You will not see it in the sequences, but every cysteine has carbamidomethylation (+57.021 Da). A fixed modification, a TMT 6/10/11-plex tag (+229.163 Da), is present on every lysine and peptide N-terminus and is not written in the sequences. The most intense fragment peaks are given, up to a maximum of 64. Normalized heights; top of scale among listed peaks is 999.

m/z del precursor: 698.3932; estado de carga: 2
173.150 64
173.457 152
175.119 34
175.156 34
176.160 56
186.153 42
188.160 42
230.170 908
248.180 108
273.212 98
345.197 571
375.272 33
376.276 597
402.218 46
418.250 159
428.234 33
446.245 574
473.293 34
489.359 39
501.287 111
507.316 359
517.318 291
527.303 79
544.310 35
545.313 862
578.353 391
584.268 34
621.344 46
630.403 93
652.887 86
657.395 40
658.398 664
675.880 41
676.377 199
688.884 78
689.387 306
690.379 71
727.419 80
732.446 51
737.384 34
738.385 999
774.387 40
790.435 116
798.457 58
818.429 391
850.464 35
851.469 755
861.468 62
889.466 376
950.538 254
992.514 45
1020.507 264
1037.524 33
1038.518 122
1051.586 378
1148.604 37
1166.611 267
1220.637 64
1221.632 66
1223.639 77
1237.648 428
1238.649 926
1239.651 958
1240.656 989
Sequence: DTVICAMK, 99%
Modified residues: only the fixed ones | Theoretical neutral mass: 1394.7667 Da | Precursor mass error: +3.7 ppm | Matched intensity: 62% | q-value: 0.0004 | Protein's organism: Homo sapiens | Precursor neutral mass: 1394.772 Da | Order not shown by the fragments: none
Marked peaks:
230.170: intact tag
345.197: b1
376.276: y1
418.250: a2
428.234: b2-H2O
446.245: b2
507.316: y2
517.318: a3
527.303: b3-H2O
545.313: b3
578.353: y3
630.403: a4
658.398: b4
689.387: precursor-H2O++
738.385: y4
790.435: a5
818.429: b5
851.469: y5
861.468: a6
889.466: b6
950.538: y6
992.514: a7
1020.507: b7
1051.586: y7

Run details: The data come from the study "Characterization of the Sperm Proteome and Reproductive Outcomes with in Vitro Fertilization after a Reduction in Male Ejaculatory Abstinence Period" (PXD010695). This sample is of Homo sapiens origin. Sample details: material: sperm from semen; clinical group: normal. Cleavage enzyme: trypsin. Precursors were fragmented using HCD; instrument: Orbitrap Fusion.